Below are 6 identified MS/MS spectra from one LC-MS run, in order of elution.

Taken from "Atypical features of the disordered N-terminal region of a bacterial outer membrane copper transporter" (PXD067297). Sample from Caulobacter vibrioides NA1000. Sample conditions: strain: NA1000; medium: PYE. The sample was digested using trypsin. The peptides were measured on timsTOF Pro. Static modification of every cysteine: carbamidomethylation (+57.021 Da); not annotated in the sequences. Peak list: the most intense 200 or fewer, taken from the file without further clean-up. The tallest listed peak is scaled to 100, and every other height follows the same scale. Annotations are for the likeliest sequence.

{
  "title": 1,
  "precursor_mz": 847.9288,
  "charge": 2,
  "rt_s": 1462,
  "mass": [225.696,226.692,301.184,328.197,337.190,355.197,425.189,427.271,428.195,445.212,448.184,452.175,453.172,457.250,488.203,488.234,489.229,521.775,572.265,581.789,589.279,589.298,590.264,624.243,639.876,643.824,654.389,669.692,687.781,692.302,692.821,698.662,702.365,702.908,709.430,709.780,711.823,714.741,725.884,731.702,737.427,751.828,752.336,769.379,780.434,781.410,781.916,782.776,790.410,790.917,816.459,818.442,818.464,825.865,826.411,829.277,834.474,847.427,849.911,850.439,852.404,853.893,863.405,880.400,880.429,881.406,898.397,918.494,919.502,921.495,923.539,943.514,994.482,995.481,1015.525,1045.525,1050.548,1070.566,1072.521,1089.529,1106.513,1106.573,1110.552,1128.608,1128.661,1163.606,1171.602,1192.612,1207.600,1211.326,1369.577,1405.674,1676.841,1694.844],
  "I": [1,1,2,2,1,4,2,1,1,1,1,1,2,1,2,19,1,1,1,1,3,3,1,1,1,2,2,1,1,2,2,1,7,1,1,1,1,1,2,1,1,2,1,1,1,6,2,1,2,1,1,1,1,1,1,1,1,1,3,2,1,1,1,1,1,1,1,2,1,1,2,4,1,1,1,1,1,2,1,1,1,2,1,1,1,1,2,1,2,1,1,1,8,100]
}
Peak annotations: 488.234 y4+, 589.279 y5+, 702.365 y6+, 943.514 y8+, 1128.608 y10+, 453.172 b4+, 624.243 b6+, 880.400 b8+, 1106.573 b10+, 1207.600 b11+, 781.410 b14++, 572.265 y5-NH3+, 1089.529 b10-NH3+, 643.824 b12-H2O++, 852.404 a8+, 1694.844 precursor+, 355.197 PKE internal, 781.916 b14++ isotope, 881.406 b8+ isotope
Call: TGMYNGKQILTPKED
Reliability: very high, 99%
Modified residues: none | Protein match: Large ribosomal subunit protein bL32 (rpmF, B8GW65) | Position in protein: 46-60 | Neutral mass: 1693.843 Da

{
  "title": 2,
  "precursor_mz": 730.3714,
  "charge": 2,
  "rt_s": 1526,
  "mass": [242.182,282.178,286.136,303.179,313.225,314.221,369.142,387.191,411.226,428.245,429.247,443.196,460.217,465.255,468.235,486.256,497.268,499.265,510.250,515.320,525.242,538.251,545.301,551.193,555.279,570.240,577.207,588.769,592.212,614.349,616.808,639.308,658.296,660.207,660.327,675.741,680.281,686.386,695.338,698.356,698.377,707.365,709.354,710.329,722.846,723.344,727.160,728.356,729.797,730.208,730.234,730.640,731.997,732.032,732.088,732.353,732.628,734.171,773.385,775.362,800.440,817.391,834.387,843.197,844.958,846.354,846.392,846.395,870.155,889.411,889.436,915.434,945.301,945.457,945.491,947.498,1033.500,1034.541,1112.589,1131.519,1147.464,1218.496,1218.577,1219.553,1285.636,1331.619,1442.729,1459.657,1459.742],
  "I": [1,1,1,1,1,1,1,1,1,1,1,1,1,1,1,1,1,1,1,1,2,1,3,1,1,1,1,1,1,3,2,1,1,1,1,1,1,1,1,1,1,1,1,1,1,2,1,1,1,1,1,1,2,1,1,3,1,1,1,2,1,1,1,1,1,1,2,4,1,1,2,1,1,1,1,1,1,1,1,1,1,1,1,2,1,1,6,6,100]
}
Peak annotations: 303.179 y3+, 545.301 y5+, 660.327 y6+, 775.362 y7+, 846.395 y8+, 945.457 y9+, 1218.577 y12+, 1331.619 y13+, 242.182 b2+, 313.225 b3+, 428.245 b4+, 614.349 b6+, 915.434 b9+, 1285.636 b13+, 411.226 b4-NH3+, 497.268 b5-H2O+, 1459.742 precursor+, 429.247 b4+ isotope
Call: KIADSVADDIEAGR
Reliability: high, 90%
Modified residues: none | Protein match: GntR-family transcriptional regulator (CCNA_02904, A0A0H3CAZ4) | Position in protein: 10-23 | Neutral mass: 1458.728 Da

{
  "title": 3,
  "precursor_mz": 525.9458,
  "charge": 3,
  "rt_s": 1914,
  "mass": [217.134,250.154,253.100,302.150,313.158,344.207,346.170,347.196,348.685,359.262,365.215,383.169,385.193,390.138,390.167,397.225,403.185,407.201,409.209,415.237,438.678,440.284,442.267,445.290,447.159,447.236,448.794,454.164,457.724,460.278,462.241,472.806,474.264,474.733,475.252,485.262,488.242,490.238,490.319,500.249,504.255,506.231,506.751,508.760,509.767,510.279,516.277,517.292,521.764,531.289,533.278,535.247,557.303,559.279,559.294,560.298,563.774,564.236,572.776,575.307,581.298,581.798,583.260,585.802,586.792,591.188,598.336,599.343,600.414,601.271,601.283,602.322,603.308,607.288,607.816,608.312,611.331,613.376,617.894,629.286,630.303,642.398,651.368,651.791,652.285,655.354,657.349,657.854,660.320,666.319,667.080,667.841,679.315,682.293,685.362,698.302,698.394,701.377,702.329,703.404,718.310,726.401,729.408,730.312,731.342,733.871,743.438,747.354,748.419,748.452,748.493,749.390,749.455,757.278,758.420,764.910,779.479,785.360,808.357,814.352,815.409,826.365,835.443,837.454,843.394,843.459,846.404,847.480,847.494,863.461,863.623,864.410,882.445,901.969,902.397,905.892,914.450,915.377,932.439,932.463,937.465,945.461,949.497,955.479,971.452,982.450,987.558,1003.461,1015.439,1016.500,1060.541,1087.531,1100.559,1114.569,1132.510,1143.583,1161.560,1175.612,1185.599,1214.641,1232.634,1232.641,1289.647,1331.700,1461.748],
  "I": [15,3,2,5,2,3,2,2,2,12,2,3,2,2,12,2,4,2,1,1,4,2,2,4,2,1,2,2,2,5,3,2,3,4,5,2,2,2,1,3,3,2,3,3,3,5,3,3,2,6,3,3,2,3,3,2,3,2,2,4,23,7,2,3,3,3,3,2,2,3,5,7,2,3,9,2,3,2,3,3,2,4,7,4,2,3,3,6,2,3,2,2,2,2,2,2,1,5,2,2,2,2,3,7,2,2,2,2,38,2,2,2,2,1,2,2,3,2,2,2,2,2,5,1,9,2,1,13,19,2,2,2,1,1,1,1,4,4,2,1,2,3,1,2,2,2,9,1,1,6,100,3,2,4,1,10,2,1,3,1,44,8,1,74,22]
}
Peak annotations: 460.278 y4+, 575.307 y5+, 1060.541 y9+, 581.298 y10++, 1232.634 y11+, 1331.700 y12+, 344.207 b3+, 415.237 b4+, 516.277 b5+, 442.267 y4-H2O+, 557.303 y5-H2O+, 521.764 y9-H2O++, 1143.583 y10-H2O+, 572.776 y10-NH3++, 1214.641 y11-H2O+, 607.816 y11-H2O++, 657.349 y12-H2O++, 397.225 b4-H2O+, 217.134 a2+, 581.798 y10++ isotope, 608.312 y11-H2O++ isotope
Call: LMVATPTMRDELAK
Reliability: high, 90%
Modified residues: none | Protein match: GT1-family glycosyltransferase (CCNA_03455, A0A0H3CEZ7) | Position in protein: 136-149 | Neutral mass: 1574.816 Da

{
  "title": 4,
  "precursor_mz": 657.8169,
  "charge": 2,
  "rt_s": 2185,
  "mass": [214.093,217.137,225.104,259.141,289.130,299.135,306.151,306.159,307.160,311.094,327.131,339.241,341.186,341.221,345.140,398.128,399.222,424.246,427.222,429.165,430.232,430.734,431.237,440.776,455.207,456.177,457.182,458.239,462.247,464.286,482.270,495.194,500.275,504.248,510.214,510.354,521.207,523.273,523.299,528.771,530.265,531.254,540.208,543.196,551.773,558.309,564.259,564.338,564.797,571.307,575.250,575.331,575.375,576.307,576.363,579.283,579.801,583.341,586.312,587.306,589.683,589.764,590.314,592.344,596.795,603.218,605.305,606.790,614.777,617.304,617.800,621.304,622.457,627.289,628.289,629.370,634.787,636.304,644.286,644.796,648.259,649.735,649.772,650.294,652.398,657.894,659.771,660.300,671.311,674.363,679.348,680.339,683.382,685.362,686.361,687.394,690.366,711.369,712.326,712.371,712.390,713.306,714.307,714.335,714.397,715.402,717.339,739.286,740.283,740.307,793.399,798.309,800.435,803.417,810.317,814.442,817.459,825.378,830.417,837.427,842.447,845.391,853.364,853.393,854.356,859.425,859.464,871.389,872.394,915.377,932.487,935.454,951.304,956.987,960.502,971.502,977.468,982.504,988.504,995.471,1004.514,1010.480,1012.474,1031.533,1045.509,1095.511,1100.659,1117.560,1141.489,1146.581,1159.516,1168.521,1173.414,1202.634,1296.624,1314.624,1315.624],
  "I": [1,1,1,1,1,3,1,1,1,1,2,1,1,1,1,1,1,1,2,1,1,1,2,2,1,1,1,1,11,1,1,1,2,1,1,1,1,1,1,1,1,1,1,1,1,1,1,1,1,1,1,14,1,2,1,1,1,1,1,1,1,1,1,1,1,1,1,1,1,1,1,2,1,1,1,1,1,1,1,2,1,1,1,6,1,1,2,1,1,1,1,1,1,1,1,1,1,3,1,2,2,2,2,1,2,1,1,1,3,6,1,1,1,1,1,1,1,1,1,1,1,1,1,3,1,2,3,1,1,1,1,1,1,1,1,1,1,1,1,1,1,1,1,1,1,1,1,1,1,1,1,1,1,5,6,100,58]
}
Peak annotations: 306.159 y2+, 462.247 y4+, 575.331 y5+, 712.390 y6+, 859.464 y7+, 430.232 y7++, 988.504 y8+, 1045.509 y9+, 523.273 y9++, 551.773 y10++, 327.131 b4+, 456.177 b5+, 740.307 b7+, 853.393 b8+, 289.130 y2-NH3+, 558.309 y5-NH3+, 842.447 y7-NH3+, 299.135 a4+, 1314.624 precursor+, 430.734 y7++ isotope, 457.182 b5+ isotope, 1315.624 precursor+ isotope
Call: [-17.0265]-QTGGEFHIGVMR
Reliability: very high, 99%
Modified residues: cyclisation to pyroglutamate on the N-terminus | Protein match: Tol-Pal system protein TolB (tolB, Q9A3H4) | Position in protein: 352-363 | Neutral mass: 1313.619 Da

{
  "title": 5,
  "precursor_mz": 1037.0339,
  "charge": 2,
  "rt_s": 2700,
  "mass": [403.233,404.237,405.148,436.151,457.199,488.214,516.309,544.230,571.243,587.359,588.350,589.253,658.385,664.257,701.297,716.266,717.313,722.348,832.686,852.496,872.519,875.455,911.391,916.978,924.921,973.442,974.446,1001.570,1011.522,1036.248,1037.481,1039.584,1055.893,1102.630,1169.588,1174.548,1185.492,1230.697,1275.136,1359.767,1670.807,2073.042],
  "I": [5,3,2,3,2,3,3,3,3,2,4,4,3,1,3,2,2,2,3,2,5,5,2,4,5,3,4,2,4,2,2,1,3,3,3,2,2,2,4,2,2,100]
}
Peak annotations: 403.233 y3+, 516.309 y4+, 587.359 y5+, 658.385 y6+, 872.519 y8+, 1001.570 y9+, 488.214 b5+, 589.253 b6+, 717.313 b7+, 973.442 b9+, 1670.807 b16+, 571.243 b6-H2O+, 2073.042 precursor+
Call: NQGSTTQQQVETLAAIVER
Reliability: very high, 99%
Modified residues: none | Protein match: Hydroxymethylglutaryl-CoA lyase (CCNA_00500, A0A0H3C5J6) | Position in protein: 110-128 | Neutral mass: 2072.053 Da

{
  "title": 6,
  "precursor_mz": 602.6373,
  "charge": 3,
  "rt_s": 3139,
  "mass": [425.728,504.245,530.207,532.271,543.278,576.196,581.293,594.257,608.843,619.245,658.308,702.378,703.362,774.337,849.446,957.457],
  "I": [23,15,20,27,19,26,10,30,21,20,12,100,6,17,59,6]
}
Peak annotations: 532.271 y4+, 702.378 y6+, 849.446 y7+, 543.278 b6+, 658.308 b7+, 957.457 b10+
Call: AGSVDLDDAIFGIDEIR
Reliability: high, 90%
Modified residues: none | Protein match: Large ribosomal subunit protein uL4 (rplD, B8H4D5) | Position in protein: 13-29 | Neutral mass: 1804.890 Da